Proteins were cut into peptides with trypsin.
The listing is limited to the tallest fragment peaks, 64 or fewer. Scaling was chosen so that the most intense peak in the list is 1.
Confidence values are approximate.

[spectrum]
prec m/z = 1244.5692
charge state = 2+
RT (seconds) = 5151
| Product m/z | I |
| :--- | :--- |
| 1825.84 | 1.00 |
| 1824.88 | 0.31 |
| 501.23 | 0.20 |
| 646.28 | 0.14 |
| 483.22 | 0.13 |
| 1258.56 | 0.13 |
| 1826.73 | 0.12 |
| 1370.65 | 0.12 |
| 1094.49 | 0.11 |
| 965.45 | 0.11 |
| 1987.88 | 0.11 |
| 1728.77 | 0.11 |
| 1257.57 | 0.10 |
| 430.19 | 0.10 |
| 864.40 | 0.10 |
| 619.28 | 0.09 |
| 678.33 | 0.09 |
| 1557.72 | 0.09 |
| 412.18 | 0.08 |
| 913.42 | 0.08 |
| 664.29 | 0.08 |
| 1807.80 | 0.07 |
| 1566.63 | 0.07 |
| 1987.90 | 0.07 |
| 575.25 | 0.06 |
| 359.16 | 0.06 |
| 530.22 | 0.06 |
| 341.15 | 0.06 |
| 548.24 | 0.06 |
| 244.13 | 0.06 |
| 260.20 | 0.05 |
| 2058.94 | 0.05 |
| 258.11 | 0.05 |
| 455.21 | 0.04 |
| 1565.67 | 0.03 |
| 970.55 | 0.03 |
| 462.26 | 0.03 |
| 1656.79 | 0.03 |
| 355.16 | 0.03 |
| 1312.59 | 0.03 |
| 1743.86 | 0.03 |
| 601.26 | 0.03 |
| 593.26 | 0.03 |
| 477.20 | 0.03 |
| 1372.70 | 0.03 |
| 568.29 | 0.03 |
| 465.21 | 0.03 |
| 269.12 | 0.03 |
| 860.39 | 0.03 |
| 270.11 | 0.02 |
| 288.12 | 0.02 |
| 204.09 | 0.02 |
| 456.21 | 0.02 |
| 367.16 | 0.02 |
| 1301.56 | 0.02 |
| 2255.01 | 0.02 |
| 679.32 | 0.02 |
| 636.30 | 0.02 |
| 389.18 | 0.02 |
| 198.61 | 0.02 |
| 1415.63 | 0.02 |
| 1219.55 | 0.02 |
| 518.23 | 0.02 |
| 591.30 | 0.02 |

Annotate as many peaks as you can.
{"260.20": "y2 +LK", "462.26": "y4 +SD", "591.30": "y5 +E", "678.33": "y6 +S", "864.40": "y7 +W", "965.45": "y8 +T", "1094.49": "y9 +E", "1257.57": "y10 +Y", "1370.65": "y11 +L", "1987.90": "y16", "2058.94": "y17 +A", "258.11": "b3 +AGE", "359.16": "b4 +T", "430.19": "b5 +A", "501.23": "b6 +A", "664.29": "b7 +Y", "1807.80": "y15-NH3", "341.15": "b4-H2O", "412.18": "b5-H2O", "483.22": "b6-H2O", "646.28": "b7-H2O", "636.30": "a7", "244.13": "internal TAA", "269.12": "internal PGN", "270.11": "internal GET-H2O", "288.12": "internal GET", "389.18": "internal AYPG", "568.29": "internal PGNWL"}

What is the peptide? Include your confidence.
#1 AGETAAYPGNWLYETWSESDLK: 99%

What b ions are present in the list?
b3, b4, b5, b6 and b7.

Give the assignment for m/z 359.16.
Ion: b4. m/z: 359.16. Corresponds to the first 4 residues (AGET), charge 1+.

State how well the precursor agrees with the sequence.
Referenced to the computed m/z of 1244.5688, the error is +0.3 ppm.